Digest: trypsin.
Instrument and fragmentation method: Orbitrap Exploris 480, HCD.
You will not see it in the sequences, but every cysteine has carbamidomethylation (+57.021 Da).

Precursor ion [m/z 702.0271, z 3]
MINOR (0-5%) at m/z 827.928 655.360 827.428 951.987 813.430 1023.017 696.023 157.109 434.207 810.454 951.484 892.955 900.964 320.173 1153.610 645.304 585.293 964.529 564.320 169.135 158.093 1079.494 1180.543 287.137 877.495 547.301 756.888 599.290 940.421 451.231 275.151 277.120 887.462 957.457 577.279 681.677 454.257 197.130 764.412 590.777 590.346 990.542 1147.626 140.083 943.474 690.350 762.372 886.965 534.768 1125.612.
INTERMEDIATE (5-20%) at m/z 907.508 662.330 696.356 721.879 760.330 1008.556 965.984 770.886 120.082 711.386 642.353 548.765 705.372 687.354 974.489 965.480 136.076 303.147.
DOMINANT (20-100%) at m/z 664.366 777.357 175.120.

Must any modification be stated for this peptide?
No reportable modification.

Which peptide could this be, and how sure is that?
1) RYNLDDYRTPVFIFER [99%]

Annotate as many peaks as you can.
120.082 imm. F | 136.076 imm. Y | 157.109 y1-H2O | 158.093 y1-NH3 | 169.135 internal-PV-CO | 175.120 y1 | 197.130 internal-PV | 277.120 internal-FE | 287.137 y2-NH3 | 303.147 b2-NH3 | 320.173 b2 | 434.207 y3-NH3 | 451.231 y3 | 454.257 y7++ | 547.301 b4 | 548.765 b8++ | 564.320 y4 | 590.777 b9-NH3++ | 599.290 b9++ | 645.304 b5-NH3 | 655.360 y10-H2O++ | 662.330 b5 | 664.366 y10++ | 696.023 precursor-H2O+++ | 696.356 precursor-NH3+++ | 711.386 y5 | 721.879 y11++ | 760.330 b6-NH3 | 762.372 b12-NH3++ | 770.886 b12++ | 777.357 b6 | 810.454 y6 | 827.428 b13++ | 827.928 b13++ M+1 | 892.955 y14++ | 900.964 b14++ | 907.508 y7 | 940.421 b7 | 965.480 b15++ | 965.984 y15-NH3++ | 974.489 y15++ | 990.542 y8-H2O | 1008.556 y8 | 1079.494 b8-NH3 | 1147.626 y9-NH3 | 1180.543 b9-NH3

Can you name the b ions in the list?
b2, b4, b5, b6, b7, b8, b9, b12, b13, b14 and b15.

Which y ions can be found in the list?
y1, y3, y4, y5, y6, y7, y8, y10, y11, y14 and y15.

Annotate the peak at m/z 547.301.
Identity of m/z 547.301: b4 - the first 4 residues (RYNL), charge 1+.